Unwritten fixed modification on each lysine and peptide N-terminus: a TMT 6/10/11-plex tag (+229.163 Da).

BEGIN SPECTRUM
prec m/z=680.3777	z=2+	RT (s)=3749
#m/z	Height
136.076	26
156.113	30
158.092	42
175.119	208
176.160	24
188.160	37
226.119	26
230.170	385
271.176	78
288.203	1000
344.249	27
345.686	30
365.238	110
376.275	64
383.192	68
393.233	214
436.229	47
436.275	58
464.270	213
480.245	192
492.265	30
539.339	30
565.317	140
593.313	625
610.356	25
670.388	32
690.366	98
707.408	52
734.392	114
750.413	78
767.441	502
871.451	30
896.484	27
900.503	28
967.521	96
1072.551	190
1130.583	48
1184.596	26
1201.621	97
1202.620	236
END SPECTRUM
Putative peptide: YAEPPIGDLR
Confidence: toss-up, 55%
Could also be: YAEPPLGDLR, toss-up, 40%
The I/L forms fit the peaks equally well.
Neutral mass: 1358.741 Da
Assignments (top candidate):
136.076  imm Y
158.092  y1-NH3
175.119  y1
230.170  tag ion
271.176  y2-NH3
288.203  y2
365.238  a1
383.192  PIGD internal
393.233  b1
436.275  a2
464.270  b2
480.245  PPIGD internal
565.317  a3
593.313  b3
670.388  y6
690.366  b4
750.413  y7-NH3
767.441  y7
896.484  y8
900.503  b6
967.521  y9
1072.551  b8

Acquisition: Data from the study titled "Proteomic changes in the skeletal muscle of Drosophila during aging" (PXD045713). This one is from Drosophila melanogaster. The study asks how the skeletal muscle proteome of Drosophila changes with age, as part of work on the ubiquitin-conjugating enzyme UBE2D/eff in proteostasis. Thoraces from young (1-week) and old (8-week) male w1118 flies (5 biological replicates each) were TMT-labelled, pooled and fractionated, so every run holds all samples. Sample details: run type: fraction series; strain: w1118; material: thorax (skeletal muscle), male; mixed conditions: age 1 week and 8 weeks; fraction: 12. Digestion protease: trypsin. Spectra were recorded on Orbitrap Fusion using HCD fragmentation.